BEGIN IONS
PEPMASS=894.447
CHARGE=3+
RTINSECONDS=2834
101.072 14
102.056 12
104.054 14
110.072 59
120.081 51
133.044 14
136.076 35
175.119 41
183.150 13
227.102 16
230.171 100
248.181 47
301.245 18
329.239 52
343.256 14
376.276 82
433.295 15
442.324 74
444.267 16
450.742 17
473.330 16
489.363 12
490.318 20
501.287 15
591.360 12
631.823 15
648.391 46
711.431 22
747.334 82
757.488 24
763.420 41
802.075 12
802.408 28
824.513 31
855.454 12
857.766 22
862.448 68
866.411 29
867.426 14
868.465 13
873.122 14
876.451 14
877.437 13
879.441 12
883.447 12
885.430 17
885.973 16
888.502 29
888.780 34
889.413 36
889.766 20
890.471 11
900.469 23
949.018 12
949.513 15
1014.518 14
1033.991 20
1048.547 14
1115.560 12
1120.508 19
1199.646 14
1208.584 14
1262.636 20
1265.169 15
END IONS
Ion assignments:
  101.072 imm(Q)
  104.054 imm(M)
  110.072 imm(H)
  120.081 imm(F)
  133.044 imm(C(cam))
  230.171 whole tag
  301.245 a(1)
  329.239 b(1)
  376.276 y(1)
  433.295 y(2)
  442.324 b(2)
  450.742 y(7)++
  490.318 y(3)
  591.360 y(4)
  631.823 y(10)++
  648.391 y(5)
  757.488 b(5)
  763.420 y(6)
  883.447 y(7)-NH3
  888.780 p-NH3+++
  900.469 y(7)
  1014.518 y(8)
  1048.547 b(7)
  1115.560 y(9)
  1120.508 y(19)++
  1262.636 y(10)
Hits:
1) [TMT6plex]-VIPAFMC[Carbamidomethyl]QAGDFTNHN[Deamidated]GTGGK[TMT6plex] (0.99)
Elemental formula: C111[13C]8H183N29[15N]2O35S2 | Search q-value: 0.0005 | Taxon: Rattus norvegicus | Precursor neutral mass: 2680.319 Da

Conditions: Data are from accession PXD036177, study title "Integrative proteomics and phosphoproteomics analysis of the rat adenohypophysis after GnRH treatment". Species: Rattus norvegicus. Sample conditions: material: adenohypophysis; multiplexed conditions: negative control and GnRH (gonadorelin) treated. The digestion used trypsin. Spectra were recorded on Q Exactive HF using HCD fragmentation.